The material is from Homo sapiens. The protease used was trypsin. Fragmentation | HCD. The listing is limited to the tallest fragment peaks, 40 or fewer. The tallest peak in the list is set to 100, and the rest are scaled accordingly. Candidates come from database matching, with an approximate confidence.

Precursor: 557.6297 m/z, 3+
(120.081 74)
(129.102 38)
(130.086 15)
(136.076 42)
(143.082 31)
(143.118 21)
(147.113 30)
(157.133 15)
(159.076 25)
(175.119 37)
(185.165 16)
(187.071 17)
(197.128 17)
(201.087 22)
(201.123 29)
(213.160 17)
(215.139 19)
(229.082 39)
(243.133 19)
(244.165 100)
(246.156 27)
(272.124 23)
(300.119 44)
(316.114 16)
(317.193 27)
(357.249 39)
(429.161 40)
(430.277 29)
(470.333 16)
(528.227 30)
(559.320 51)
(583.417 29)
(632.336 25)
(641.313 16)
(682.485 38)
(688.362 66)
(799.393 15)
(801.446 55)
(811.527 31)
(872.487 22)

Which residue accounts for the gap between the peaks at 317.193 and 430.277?
For a gap of 113.084, the match is leucine or isoleucine (L/I), with residue mass 113.084.

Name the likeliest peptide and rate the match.
AAASAELNAALEELAAR
Confidence in the match: 99%

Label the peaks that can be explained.
b2 at 143.082; y1 at 175.119; y2 at 246.156; y3 at 317.193; y4 at 430.277; y5 at 559.320; y6 at 688.362; b9 at 799.393; y7 at 801.446; y8 at 872.487